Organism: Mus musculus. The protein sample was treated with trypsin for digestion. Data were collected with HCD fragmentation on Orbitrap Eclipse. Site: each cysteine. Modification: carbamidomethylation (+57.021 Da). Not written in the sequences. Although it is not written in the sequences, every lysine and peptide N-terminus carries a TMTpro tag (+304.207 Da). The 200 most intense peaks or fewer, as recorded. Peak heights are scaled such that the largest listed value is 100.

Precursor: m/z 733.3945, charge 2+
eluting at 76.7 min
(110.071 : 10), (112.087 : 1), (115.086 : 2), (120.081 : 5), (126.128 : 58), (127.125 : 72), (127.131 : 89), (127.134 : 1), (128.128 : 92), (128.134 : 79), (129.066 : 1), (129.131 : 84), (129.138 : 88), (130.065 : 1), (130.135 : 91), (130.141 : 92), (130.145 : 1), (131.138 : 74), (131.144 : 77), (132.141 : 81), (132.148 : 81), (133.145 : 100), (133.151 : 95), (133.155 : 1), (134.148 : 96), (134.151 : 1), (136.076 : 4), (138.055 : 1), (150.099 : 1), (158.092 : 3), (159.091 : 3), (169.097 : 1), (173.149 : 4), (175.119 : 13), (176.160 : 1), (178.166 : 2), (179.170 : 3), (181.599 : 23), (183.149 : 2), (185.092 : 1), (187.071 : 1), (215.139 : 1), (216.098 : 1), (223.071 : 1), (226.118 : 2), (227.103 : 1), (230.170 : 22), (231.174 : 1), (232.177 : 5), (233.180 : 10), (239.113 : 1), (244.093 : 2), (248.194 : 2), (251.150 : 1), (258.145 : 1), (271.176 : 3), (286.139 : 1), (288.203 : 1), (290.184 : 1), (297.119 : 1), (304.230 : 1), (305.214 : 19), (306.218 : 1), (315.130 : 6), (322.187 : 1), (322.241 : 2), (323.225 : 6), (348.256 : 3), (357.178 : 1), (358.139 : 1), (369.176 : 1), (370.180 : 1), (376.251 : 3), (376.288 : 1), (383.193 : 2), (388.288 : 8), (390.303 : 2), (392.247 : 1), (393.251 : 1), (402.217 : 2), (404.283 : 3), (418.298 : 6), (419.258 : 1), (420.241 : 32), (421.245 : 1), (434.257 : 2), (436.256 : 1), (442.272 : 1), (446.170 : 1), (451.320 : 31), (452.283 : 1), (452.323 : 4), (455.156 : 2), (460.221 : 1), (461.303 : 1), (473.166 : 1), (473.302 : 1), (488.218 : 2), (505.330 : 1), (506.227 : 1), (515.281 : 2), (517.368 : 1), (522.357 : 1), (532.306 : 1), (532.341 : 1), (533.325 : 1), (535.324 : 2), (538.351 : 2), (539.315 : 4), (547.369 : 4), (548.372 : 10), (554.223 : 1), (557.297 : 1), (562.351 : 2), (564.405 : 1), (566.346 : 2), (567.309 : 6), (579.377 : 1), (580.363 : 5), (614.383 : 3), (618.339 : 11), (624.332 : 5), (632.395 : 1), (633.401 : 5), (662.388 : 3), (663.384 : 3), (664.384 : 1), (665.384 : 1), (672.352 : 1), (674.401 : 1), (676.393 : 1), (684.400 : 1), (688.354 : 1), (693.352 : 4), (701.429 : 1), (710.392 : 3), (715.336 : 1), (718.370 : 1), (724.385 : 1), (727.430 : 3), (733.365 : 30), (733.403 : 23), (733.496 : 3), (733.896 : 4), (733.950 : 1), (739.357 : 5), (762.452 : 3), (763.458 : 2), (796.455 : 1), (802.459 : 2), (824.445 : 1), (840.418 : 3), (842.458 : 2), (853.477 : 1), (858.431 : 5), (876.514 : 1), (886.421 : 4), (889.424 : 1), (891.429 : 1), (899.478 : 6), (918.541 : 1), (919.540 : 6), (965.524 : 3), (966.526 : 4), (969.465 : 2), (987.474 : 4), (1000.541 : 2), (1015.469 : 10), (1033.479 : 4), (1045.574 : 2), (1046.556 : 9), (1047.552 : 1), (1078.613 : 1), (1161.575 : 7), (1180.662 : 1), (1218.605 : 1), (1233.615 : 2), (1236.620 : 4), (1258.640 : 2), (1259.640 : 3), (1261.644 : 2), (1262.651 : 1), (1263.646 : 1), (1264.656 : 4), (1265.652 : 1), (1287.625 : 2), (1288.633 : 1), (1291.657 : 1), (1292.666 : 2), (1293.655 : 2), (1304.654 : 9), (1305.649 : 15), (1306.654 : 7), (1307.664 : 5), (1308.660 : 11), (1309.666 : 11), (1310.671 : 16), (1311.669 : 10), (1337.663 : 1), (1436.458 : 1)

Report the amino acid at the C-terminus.
K = lysine.

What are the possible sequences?
#1 DFGS(fo)FEK - good

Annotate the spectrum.
451.32 y(1), 580.36 y(2), 727.43 y(3), 842.46 y(4), 899.48 y(5), 1046.56 y(6), 420.24 b(1), 567.31 b(2), 624.33 b(3), 739.36 b(4), 886.42 b(5), 1015.47 b(6), 562.35 y(2)-H2O, 824.45 y(4)-H2O, 392.25 a(1), 539.32 a(2), 858.43 a(5), 987.47 a(6), 724.39 prec-H2O++, 120.08 imm(F), 305.21 tag ion, 126.13 tag reporter, 127.13 tag reporter, 127.13 tag reporter, 127.13 tag reporter, 128.13 tag reporter, 128.13 tag reporter, 129.13 tag reporter, 129.14 tag reporter, 130.14 tag reporter, 130.14 tag reporter, 130.15 tag reporter, 131.14 tag reporter, 131.14 tag reporter, 132.14 tag reporter, 132.15 tag reporter, 133.15 tag reporter, 133.15 tag reporter, 133.16 tag reporter, 134.15 tag reporter, 134.15 tag reporter, 306.22 tag ion 13C, 421.25 b(1) 13C, 452.32 y(1) 13C, 1047.55 y(6) 13C